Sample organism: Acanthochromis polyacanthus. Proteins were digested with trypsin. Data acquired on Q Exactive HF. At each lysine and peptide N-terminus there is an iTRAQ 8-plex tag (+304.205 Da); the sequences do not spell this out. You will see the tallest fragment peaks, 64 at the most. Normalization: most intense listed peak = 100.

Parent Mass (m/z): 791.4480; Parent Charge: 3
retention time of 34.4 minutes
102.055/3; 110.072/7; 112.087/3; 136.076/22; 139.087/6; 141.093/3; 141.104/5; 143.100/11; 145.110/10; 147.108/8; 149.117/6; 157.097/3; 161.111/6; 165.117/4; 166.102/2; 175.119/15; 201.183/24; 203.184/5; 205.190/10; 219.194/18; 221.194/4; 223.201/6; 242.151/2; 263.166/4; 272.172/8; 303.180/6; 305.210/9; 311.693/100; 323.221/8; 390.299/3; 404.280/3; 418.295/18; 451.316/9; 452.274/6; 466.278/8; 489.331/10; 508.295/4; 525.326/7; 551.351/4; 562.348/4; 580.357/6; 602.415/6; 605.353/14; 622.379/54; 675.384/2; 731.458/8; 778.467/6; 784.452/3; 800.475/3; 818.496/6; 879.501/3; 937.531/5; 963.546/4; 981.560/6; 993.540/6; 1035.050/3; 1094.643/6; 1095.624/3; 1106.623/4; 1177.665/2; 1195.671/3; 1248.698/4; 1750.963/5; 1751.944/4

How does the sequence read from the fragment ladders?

Precursor: m/z 791.4480; charge: 3+; neutral mass: 2371.322 Da.

y ladder (C-terminus first), start = water + proton (19.018):
y1 175.119: +156.101 = R
y2 272.172: +97.053 = P
y4 525.326: +253.154 = a gap consistent with P + R
y5 622.379: +97.053 = P
y ion 993.540: +371.161 = an unresolved gap
y ion 1106.623: +113.083 = L/I
y ion 1177.665: +71.042 = A
From the last y ion to the intact peptide (MH+): 1194.66 = an unresolved gap

b-ion series, N-terminus onward, starting at 1.007 (a proton):
b1 418.295: +417.288 = L/I with the terminal +304.21
b2 489.331: +71.036 = A
b3 602.415: +113.084 = L/I
b4 731.458: +129.043 = E
b5 818.496: +87.038 = S
b6 981.560: +163.064 = Y
b7 1094.643: +113.083 = L/I
b8 1195.671: +101.028 = T

Together the steps give LALESYLTAL[gap 371.161]P[gap 253.154]PR, with each open stretch written as its mass. I and L are not distinguished.

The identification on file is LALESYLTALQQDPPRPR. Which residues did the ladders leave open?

Gap 371.161 -> QQD (371.144)
Gap 253.154 -> PR (253.154)
Peptide mass: 2371.317 Da (calculated).

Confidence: confident, 99%
Labelled peaks: 175.119 -> y1 | 272.172 -> y2 | 525.326 -> y4 | 263.166 -> y4^2 | 622.379 -> y5 | 311.693 -> y5^2 | 993.540 -> y8 | 1106.623 -> y9 | 1177.665 -> y10 | 418.295 -> b1 | 489.331 -> b2 | 602.415 -> b3 | 731.458 -> b4 | 818.496 -> b5 | 981.560 -> b6 | 1094.643 -> b7 | 1195.671 -> b8 | 1750.963 -> b13 | 508.295 -> y4-NH3 | 605.353 -> y5-NH3 | 303.180 -> y5-NH3^2 | 800.475 -> b5-H2O | 963.546 -> b6-H2O | 1248.698 -> b9-H2O | 390.299 -> a1 | 242.151 -> internal LQ | 102.055 -> immonium E | 112.087 -> immonium R-NH3 | 136.076 -> immonium Y